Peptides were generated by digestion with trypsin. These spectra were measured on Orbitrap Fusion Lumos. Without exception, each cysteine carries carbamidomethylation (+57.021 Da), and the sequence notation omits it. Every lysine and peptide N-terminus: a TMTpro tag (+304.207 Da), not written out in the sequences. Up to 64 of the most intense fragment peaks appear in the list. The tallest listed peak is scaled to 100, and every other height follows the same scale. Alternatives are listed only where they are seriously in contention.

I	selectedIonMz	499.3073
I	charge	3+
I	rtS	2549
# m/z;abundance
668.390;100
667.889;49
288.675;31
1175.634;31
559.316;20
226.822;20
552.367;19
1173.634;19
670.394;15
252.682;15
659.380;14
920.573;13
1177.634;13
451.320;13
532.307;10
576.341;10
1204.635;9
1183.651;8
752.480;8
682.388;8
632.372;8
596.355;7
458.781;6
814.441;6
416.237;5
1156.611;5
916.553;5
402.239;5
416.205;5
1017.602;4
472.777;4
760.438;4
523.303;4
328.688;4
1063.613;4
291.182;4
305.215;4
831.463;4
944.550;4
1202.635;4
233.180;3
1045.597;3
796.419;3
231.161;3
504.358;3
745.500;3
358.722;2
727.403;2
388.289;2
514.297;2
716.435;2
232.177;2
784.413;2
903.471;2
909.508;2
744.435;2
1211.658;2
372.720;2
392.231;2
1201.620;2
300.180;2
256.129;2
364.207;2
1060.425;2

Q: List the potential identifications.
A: RDPASLTK (firm, 99%)

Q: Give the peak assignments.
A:
231.16  b1 2+
256.13  internal PAS
288.68  b2 2+
305.22  tag ion
328.69  b3-NH3 2+
364.21  b4-NH3 2+
372.72  b4 2+
416.24  b5 2+
451.32  y1
472.78  b6 2+
514.30  b7-H2O 2+
523.30  b7 2+
552.37  y2
559.32  b2-NH3
576.34  b2
716.44  a4
727.40  b4-NH3
744.44  b4
752.48  y4
814.44  b5-NH3
831.46  b5
916.55  a6
920.57  y6
944.55  b6
1017.60  a7
1045.60  b7

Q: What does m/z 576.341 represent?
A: What appears at m/z 576.341 is b2, namely the first 2 residues (RD), charge 1+.

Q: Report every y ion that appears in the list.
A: y1, y2, y4 and y6.

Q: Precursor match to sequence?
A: With a calculated m/z of 499.3078, the error comes to -1.0 ppm.